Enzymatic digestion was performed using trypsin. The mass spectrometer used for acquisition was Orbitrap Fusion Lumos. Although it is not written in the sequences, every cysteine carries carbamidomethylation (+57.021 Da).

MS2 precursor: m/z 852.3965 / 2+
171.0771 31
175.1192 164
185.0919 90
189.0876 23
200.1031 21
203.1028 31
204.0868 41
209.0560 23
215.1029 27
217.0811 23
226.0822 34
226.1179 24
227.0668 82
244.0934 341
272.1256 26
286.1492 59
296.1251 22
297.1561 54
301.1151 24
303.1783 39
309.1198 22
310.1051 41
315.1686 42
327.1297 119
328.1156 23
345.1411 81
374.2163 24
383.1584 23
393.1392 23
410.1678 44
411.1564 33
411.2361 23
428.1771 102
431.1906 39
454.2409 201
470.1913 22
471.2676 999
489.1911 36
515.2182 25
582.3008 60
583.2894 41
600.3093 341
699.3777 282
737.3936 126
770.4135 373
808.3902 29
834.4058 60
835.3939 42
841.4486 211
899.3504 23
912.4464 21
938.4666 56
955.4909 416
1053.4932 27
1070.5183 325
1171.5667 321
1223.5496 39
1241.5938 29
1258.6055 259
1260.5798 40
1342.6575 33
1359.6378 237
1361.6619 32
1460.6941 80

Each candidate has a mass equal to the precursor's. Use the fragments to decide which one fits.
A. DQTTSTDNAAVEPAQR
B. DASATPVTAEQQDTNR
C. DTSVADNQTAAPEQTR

Candidate A. Matched b and y fragment ions: 16 for A, 4 for B and 2 for C.

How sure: 99%
Fragment annotation: {"175.1192": "y1", "303.1783": "y2", "374.2163": "y3", "471.2676": "y4", "600.3093": "y5", "699.3777": "y6", "770.4135": "y7", "841.4486": "y8", "955.4909": "y9", "1070.5183": "y10", "1171.5667": "y11", "1258.6055": "y12", "1359.6378": "y13", "1460.6941": "y14", "244.0934": "b2", "345.1411": "b3", "286.1492": "y2-NH3", "454.2409": "y4-NH3", "582.3008": "y5-H2O", "583.2894": "y5-NH3", "938.4666": "y9-NH3", "1053.4932": "y10-NH3", "1241.5938": "y12-NH3", "226.0822": "b2-H2O", "227.0668": "b2-NH3", "327.1297": "b3-H2O", "328.1156": "b3-NH3", "428.1771": "b4-H2O", "515.2182": "b5-H2O", "171.0771": "int. TS-H2O", "185.0919": "int. TT-H2O", "189.0876": "int. TS", "200.1031": "int. AQ", "203.1028": "int. TT", "217.0811": "int. TD", "297.1561": "int. PAQ", "301.1151": "int. DNA"}